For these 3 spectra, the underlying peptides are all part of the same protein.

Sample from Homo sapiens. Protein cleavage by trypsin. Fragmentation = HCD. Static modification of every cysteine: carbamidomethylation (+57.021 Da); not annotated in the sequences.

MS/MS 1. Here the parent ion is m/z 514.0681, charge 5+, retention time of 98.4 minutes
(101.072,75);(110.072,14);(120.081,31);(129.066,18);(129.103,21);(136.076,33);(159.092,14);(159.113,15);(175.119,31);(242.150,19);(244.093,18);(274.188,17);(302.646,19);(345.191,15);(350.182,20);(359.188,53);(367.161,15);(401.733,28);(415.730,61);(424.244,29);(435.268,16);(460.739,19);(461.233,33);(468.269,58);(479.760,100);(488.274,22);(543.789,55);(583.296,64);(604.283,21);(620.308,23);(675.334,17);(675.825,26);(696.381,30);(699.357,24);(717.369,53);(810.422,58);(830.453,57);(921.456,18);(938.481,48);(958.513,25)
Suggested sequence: HLHESLLQQLQDSVQNLDGHVR
Confidence: secure
Peak annotations: {"101.072": "imm(Q)", "110.072": "imm(H)", "175.119": "y1", "242.150": "int. LQ", "244.093": "int. QD", "274.188": "y2", "302.646": "b5++", "350.182": "b6-H2O++", "359.188": "b6++", "415.730": "b7++", "460.739": "y8-H2O++", "461.233": "y8-NH3++", "468.269": "y4", "479.760": "b8++", "543.789": "b9++", "583.296": "y5", "604.283": "b5", "620.308": "y11++", "675.334": "y12-H2O++", "675.825": "y12-NH3++", "696.381": "y6", "699.357": "b6-H2O", "717.369": "b6", "810.422": "y7", "830.453": "b7", "921.456": "y8-NH3", "938.481": "y8", "958.513": "b8"}

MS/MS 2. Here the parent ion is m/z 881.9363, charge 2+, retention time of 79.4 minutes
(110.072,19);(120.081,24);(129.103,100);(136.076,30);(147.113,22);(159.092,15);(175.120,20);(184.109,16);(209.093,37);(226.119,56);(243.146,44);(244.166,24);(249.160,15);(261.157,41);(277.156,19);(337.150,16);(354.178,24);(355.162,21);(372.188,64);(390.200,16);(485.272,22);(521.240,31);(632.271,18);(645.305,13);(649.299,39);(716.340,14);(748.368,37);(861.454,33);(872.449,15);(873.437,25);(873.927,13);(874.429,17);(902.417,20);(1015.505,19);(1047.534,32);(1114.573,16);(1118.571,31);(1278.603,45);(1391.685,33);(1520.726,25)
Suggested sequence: NKELCAWLVQMENK
Confidence: secure
Peak annotations: {"129.103": "y1-H2O", "147.113": "y1", "159.092": "imm(W)", "226.119": "b2-NH3", "243.146": "b2", "261.157": "y2", "354.178": "b3-H2O", "355.162": "b3-NH3", "372.188": "b3", "390.200": "y3", "485.272": "b4", "521.240": "y4", "632.271": "y5-NH3", "645.305": "b5", "649.299": "y5", "716.340": "b6", "748.368": "y6", "861.454": "y7", "874.429": "a7", "902.417": "b7", "1015.505": "b8", "1047.534": "y8", "1114.573": "b9", "1118.571": "y9", "1278.603": "y10", "1391.685": "y11", "1520.726": "y12"}

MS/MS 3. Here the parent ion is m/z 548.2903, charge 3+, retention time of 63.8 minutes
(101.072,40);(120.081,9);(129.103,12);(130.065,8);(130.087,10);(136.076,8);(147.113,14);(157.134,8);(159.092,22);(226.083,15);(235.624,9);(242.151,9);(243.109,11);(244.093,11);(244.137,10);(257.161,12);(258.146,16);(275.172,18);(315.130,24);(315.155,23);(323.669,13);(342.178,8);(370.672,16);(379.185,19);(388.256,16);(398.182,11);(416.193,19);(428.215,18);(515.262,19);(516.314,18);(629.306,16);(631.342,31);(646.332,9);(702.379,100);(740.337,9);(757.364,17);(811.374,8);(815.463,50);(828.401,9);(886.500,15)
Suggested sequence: WTQVNQAIADQLQK
Confidence: secure
Peak annotations: {"101.072": "imm(Q)", "129.103": "y1-H2O", "130.087": "y1-NH3", "147.113": "y1", "159.092": "imm(W)", "242.151": "int. QL", "243.109": "int. NQ", "244.093": "int. DQ", "257.161": "y2-H2O", "258.146": "y2-NH3", "275.172": "y2", "315.130": "int. ADQ", "342.178": "int. QVN", "388.256": "y3", "398.182": "b3-H2O", "416.193": "b3", "428.215": "int. IADQ", "515.262": "b4", "516.314": "y4", "629.306": "b5", "631.342": "y5", "702.379": "y6", "740.337": "b6-NH3", "757.364": "b6", "811.374": "b7-NH3", "815.463": "y7", "828.401": "b7", "886.500": "y8"}

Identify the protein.
Nesprin-2 (SYNE2, Q8WXH0).